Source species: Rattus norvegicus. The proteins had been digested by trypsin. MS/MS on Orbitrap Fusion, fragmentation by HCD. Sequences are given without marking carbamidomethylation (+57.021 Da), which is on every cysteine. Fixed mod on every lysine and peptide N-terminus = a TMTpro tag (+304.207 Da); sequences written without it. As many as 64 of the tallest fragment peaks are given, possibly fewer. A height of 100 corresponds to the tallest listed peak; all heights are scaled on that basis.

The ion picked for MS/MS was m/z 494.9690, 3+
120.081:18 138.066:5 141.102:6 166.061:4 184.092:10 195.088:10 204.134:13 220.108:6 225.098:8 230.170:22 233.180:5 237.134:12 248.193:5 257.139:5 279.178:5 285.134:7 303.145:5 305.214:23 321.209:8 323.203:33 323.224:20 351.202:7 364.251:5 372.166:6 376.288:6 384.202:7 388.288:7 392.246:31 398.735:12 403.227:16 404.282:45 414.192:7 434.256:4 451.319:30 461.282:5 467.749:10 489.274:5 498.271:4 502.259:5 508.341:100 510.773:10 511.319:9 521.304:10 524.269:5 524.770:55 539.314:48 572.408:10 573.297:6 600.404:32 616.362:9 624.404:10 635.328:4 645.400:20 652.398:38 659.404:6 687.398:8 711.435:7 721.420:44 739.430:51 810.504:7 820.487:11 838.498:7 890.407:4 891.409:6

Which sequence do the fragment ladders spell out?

Neutral mass 1481.885 Da (precursor m/z 494.9690, 3+).

The y ladder begins at 19.018 (water plus a proton) and is read from the C-terminus:
y1 451.319: +432.301 = K(+304.21)
y2 508.341: +57.022 = G
y3 645.400: +137.059 = H
Delta mass, final y ion to intact peptide (MH+): 837.49 = a gap, not read here

We read the b series from the N-terminus, starting from a proton (1.007):
b1 392.246: +391.239 = S with the terminal +304.21
b2 539.314: +147.068 = F
b3 652.398: +113.084 = L/I
b4 739.430: +87.032 = S
b5 838.498: +99.068 = V
From the last b ion up to MH+ less water: 626.38 = a gap, not read here

Matched peptide: SFLSVHGK. Calculated mass: 1481.885 Da. Caveat: nothing in these steps tells L from I.

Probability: 0.99
Ion assignments:
120.081: immonium F
195.088: int HG
237.134: int VH
305.214: tag ion
323.203: y(3)++
364.251: a(1)+
392.246: b(1)+
451.319: y(1)+
508.341: y(2)+
511.319: a(2)+
521.304: b(2)-H2O+
539.314: b(2)+
624.404: a(3)+
645.400: y(3)+
652.398: b(3)+
711.435: a(4)+
721.420: b(4)-H2O+
739.430: b(4)+
810.504: a(5)+
820.487: b(5)-H2O+
838.498: b(5)+